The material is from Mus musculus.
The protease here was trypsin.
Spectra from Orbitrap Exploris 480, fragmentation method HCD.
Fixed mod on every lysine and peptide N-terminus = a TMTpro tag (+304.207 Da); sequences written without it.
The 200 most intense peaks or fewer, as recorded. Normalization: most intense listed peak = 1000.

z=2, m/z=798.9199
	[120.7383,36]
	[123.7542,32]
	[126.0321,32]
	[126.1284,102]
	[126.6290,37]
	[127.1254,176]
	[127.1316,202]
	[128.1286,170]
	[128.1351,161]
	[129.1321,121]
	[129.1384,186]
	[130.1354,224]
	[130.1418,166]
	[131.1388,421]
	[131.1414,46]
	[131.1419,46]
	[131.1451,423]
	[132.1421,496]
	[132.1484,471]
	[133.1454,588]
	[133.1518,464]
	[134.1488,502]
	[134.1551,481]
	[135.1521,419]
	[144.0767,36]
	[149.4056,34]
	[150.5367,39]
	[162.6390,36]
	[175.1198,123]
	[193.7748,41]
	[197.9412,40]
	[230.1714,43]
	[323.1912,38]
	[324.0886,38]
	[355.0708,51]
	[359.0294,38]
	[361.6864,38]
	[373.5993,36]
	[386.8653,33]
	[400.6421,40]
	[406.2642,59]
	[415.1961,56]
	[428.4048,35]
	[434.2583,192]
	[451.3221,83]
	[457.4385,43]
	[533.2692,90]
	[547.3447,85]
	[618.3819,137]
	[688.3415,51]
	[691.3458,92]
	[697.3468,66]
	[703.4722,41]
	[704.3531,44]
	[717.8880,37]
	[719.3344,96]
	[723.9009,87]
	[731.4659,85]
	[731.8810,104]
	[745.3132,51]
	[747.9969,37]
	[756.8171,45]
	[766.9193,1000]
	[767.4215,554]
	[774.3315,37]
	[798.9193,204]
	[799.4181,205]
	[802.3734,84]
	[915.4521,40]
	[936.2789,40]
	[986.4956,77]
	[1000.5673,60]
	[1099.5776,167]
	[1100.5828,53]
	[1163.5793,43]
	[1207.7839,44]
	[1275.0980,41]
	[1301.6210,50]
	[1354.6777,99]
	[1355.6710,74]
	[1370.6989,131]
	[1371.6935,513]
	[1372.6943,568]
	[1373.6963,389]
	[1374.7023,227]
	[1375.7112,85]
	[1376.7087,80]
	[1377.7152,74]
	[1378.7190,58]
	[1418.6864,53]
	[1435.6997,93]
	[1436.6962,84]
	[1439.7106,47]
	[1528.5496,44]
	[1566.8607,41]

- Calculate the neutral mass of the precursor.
  The expression (m/z − 1.00728) × 2 evaluates to 1595.825 Da.

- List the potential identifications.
  1) ELALM(ox)GETQER, probability 99%

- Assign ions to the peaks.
  reporter	126.13
reporter	127.13
reporter	127.13
reporter	128.13
reporter	128.14
reporter	129.13
reporter	129.14
reporter	130.14
reporter	130.14
reporter	131.14
reporter	131.14
reporter	131.14
reporter	131.15
reporter	132.14
reporter	132.15
reporter	133.15
reporter	133.15
reporter	134.15
reporter	134.16
reporter	135.15
y1	175.12
a1	406.26
y3-17	415.20
b1	434.26
y4	533.27
b2	547.34
b3	618.38
a4	703.47
y6	719.33
b4	731.47
p-64(2+)	766.92
p-64(2+)+i	767.42
p(2+)	798.92
p(2+)+i	799.42
y7-64	802.37
y8-64	915.45
y9-64	986.50
b7-64	1000.57
y10-64	1099.58
y10-64+i	1100.58
y10	1163.58

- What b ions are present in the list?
  b1, b2, b3 and b4.

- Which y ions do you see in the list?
  y1, y4, y6 and y10.

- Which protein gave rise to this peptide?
  PH and SEC7 domain-containing protein 1 (Psd, Q5DTT2), residues 615 to 625.

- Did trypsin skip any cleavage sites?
  Zero missed sites.